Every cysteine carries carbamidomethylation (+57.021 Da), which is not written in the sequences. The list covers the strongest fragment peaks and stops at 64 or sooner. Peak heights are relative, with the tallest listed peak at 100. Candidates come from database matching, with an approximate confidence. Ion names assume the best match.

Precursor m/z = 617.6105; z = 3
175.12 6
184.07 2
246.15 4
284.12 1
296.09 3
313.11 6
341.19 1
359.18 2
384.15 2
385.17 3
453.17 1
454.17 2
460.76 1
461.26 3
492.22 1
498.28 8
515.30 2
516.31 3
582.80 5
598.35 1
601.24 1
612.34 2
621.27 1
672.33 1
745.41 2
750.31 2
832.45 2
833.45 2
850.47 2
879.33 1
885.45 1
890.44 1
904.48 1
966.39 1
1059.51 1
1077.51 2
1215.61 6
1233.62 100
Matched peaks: [(175.12, "y1+"), (246.15, "y2+"), (492.22, "y4+"), (621.27, "y5+"), (750.31, "y6+"), (966.39, "y8+"), (612.34, "b5+"), (885.45, "b8+")]
Top hit: RVIENTDGSEEEMDAR (prob. 90%)
Monoisotopic mass: 1849.8112 Da
Cleavages seen: 7 of 15
From protein: Myosin-11 (Myh11, O08638)
Taxon: Mus musculus
Neutral mass: 1849.810 Da
Stretches of unproven order: R1-N5, T6-G8, S9-E10, M13-D14

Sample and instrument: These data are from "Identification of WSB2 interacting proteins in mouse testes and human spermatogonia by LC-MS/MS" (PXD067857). The study's record names Homo sapiens and Mus musculus. Conditions of this sample: material: testis lysate; treatment: anti-WSB2 pull-down. Proteolytic enzyme: trypsin. The measurements were made on Orbitrap Fusion Lumos. The software merged each recognised isotope cluster into one peak at charge 1.